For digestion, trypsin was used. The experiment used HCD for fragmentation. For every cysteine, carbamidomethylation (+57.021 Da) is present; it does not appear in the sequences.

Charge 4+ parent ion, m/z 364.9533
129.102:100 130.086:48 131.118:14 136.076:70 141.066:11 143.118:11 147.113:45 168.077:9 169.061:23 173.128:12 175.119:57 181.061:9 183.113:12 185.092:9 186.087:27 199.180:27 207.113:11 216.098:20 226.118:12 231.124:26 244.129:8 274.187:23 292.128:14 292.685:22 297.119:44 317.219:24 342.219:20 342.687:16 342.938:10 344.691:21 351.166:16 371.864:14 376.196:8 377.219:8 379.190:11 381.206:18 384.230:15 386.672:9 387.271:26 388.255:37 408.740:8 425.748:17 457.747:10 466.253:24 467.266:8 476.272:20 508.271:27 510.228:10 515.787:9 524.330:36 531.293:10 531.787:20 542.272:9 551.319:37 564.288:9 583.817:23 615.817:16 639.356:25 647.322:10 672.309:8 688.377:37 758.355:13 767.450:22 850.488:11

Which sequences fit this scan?
LLSQTM[Oxidation]KDHLVR (99%)

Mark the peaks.
| m/z | ion |
|---|---|
| 175.119 | y1 |
| 199.180 | a2 |
| 274.187 | y2 |
| 384.230 | y6++ |
| 387.271 | y3 |
| 425.748 | y7-CH4SO++ |
| 457.747 | y7++ |
| 476.272 | y8-CH4SO++ |
| 508.271 | y8++ |
| 524.330 | y4 |
| 583.817 | y10-CH4SO++ |
| 615.817 | y10++ |
| 639.356 | y5 |
| 767.450 | y6 |
| 850.488 | y7-CH4SO |
Further peaks fit a co-eluting peptide: LQGQVDKHYAGLK, charge 4, m/z 364.95; its peaks: y1 147.113, y3 317.219, y4 388.255, y5 551.319, y6 688.377